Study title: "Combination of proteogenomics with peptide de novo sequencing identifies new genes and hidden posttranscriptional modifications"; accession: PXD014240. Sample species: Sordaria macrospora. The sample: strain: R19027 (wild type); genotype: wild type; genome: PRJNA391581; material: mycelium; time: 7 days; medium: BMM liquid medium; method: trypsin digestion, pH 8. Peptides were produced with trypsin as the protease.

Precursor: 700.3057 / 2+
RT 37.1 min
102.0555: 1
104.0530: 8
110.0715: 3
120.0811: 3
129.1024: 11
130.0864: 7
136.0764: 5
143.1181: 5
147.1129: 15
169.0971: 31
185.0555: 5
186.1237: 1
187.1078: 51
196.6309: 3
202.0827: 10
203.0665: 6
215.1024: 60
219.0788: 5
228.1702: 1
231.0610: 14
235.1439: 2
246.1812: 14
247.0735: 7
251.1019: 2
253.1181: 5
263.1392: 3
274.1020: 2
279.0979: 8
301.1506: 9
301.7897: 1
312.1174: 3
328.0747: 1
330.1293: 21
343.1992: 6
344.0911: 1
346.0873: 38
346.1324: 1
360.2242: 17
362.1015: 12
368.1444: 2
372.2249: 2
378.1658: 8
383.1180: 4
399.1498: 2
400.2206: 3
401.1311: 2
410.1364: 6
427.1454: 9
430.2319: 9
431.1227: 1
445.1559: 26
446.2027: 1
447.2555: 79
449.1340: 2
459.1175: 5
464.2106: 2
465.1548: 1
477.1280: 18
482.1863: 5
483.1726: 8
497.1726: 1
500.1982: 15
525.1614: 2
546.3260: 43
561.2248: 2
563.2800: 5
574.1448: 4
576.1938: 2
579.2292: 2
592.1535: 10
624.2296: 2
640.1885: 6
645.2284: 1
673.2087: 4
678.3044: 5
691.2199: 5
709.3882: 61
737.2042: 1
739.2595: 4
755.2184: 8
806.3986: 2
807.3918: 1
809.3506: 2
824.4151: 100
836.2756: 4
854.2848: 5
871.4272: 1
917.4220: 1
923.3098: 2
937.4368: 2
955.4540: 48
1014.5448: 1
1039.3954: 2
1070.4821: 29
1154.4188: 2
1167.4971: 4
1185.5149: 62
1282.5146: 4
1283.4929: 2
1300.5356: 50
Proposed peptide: VDDDMDYVSNVK [firm]
Modified residues: none | Formula: C58H90N14O24S | Mass error: -0.3 ppm | Cleavages seen: 11 of 11 | Protein match: dynamin GTPase (SMACR_08468, A0A8S8ZH50) | Location: 683-694 | Protein's organism: Sordaria macrospora | Precursor neutral mass: 1398.597 Da | Residues the ladder does not order: none
Interpreted peaks: 147.11 is y1, 246.18 is y2, 360.22 is y3, 447.26 is y4, 546.33 is y5, 709.39 is y6, 824.42 is y7, 955.45 is y8, 1070.48 is y9, 1185.51 is y10, 1300.54 is y11, 215.10 is b2, 330.13 is b3, 445.16 is b4, 576.19 is b5, 691.22 is b6, 854.28 is b7, 129.10 is y1-18, 130.09 is y1-17, 228.17 is y2-18, 343.20 is y3-17, 430.23 is y4-17, 806.40 is y7-18, 807.39 is y7-17, 937.44 is y8-18, 1167.50 is y10-18, 1282.51 is y11-18, 312.12 is b3-18, 427.15 is b4-18, 673.21 is b6-18, 836.28 is b7-18, 187.11 is a2, 202.08 is int. SN, 203.07 is int. DD-28, 219.08 is int. DM-28, 231.06 is int. DD, 235.14 is int. YV-28, 247.07 is int. DM, 251.10 is int. DY-28, 263.14 is int. YV, 279.10 is int. DY, 301.15 is int. VSN, 346.09 is int. DDD, 362.10 is int. DDM, 378.17 is int. DYV, 400.22 is int. VSNV, 410.14 is int. MDY, 464.21 is int. YVSN, 477.13 is int. DDDM, 525.16 is int. DMDY, 104.05 is M immonium, 136.08 is Y immonium